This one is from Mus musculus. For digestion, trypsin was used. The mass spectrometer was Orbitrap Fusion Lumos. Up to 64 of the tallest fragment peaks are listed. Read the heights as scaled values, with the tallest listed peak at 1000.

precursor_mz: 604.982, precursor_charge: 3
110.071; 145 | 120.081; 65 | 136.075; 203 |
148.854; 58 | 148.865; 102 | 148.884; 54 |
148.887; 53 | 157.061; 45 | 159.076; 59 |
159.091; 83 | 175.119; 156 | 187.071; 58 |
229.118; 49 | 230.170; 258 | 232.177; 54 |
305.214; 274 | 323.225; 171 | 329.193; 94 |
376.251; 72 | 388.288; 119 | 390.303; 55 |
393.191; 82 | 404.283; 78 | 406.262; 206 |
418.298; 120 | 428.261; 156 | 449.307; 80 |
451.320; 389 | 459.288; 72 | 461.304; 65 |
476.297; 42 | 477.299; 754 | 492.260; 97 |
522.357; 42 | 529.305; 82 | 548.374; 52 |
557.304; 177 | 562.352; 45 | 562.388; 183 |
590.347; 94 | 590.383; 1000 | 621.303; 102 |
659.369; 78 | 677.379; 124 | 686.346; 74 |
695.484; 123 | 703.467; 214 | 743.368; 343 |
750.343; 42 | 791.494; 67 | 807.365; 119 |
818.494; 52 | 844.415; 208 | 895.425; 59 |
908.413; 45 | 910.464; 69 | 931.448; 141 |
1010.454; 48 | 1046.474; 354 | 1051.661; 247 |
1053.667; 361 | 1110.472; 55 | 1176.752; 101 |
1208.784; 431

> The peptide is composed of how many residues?
Residues: 14.

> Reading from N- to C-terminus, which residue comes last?
R = arginine.

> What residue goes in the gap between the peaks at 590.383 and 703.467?
The separation is 113.084, consistent with leucine or isoleucine (L/I) at residue mass 113.084.

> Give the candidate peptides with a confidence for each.
(tmtpro)-TALIN(deam)STGEEVAM(ox)R
Confidence: very high

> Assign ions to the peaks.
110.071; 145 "none" | 120.081; 65 "none" | 136.075; 203 "none" |
148.854; 58 "none" | 148.865; 102 "none" | 148.884; 54 "none" |
148.887; 53 "none" | 157.061; 45 "none" | 159.076; 59 "none" |
159.091; 83 "none" | 175.119; 156 "y1" | 187.071; 58 "none" |
229.118; 49 "none" | 230.170; 258 "none" | 232.177; 54 "none" |
305.214; 274 "cleaved tag" | 323.225; 171 "none" | 329.193; 94 "y3-CH4SO" |
376.251; 72 "none" | 388.288; 119 "none" | 390.303; 55 "none" |
393.191; 82 "y3" | 404.283; 78 "none" | 406.262; 206 "b1" |
418.298; 120 "none" | 428.261; 156 "y4-CH4SO" | 449.307; 80 "a2" |
451.320; 389 "none" | 459.288; 72 "b2-H2O" | 461.304; 65 "none" |
476.297; 42 "none" | 477.299; 754 "b2" | 492.260; 97 "y4" |
522.357; 42 "none" | 529.305; 82 "none" | 548.374; 52 "none" |
557.304; 177 "y5-CH4SO" | 562.352; 45 "none" | 562.388; 183 "a3" |
590.347; 94 "none" | 590.383; 1000 "b3" | 621.303; 102 "y5" |
659.369; 78 "none" | 677.379; 124 "none" | 686.346; 74 "y6-CH4SO" |
695.484; 123 "none" | 703.467; 214 "b4" | 743.368; 343 "y7-CH4SO" |
750.343; 42 "y6" | 791.494; 67 "none" | 807.365; 119 "y7" |
818.494; 52 "b5" | 844.415; 208 "y8-CH4SO" | 895.425; 59 "none" |
908.413; 45 "y8" | 910.464; 69 "none" | 931.448; 141 "y9-CH4SO" |
1010.454; 48 "none" | 1046.474; 354 "y10-CH4SO" | 1051.661; 247 "none" |
1053.667; 361 "none" | 1110.472; 55 "y10" | 1176.752; 101 "none" |
1208.784; 431 "none"

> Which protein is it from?
Prelamin-A/C (Lmna, P48678), residues 528 to 541.

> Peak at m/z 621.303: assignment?
The peak at m/z 621.303 is y5: the last 5 residues (EVAMR), charge 1+.